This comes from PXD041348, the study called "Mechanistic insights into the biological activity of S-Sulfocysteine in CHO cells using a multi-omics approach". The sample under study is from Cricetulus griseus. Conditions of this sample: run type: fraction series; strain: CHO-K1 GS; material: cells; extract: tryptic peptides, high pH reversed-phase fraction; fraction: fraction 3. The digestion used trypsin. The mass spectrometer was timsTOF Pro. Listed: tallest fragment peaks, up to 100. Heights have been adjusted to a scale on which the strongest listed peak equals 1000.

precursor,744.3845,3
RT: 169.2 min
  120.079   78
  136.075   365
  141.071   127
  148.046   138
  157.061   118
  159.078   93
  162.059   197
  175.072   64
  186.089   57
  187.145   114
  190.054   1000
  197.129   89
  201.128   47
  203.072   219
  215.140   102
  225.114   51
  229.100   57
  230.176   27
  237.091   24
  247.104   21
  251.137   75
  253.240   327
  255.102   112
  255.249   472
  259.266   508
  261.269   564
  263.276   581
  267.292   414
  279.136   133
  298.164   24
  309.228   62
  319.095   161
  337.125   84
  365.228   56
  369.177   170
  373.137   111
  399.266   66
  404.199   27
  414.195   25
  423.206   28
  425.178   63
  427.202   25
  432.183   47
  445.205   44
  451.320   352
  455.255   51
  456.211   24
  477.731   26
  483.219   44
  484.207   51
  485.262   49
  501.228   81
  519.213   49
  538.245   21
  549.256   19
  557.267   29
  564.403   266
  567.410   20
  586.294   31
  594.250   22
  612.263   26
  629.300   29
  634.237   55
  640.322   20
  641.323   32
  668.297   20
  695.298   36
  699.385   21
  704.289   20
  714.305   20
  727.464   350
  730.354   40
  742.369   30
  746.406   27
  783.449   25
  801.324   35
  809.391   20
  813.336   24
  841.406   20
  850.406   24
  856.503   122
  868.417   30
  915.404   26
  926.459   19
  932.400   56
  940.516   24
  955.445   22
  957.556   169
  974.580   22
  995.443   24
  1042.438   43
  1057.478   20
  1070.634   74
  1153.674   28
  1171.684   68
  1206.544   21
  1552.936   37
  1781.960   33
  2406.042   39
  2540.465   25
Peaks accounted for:
mz,ion
451.320,y1 +K(+304.21)
564.403,y2 +L
727.464,y3 +Y
856.503,y4 +E
957.556,y5 +T
1070.634,y6 +L
1171.684,y7 +T
190.054,b1 +(+42.01)-M(+15.99)
319.095,b2 +E
432.183,b3 +L
519.213,b4 +S
634.237,b5 +D
932.400,b8 +ANL
940.516,y5-NH3
1153.674,y7-H2O
1781.960,y13-H2O
1042.438,b9-H2O
162.059,a1
414.195,int. DANL
136.075,imm Y
Peptide candidates:
* (+42.01)-M(+15.99)ELSDANLQTLTEYLK(+304.21) (confidence 99%)
PTMs: acetylation on the N-terminus, oxidation on M1 and a TMTpro tag on K16; Calculated monoisotopic mass: 2230.1364 Da; Error: -2.1 ppm; Explained intensity: 35%; Bond coverage: 13 of 15; Source protein: Exportin-2 (Cse1l, G3HES3); Species: Cricetulus griseus; Neutral mass: 2230.132 Da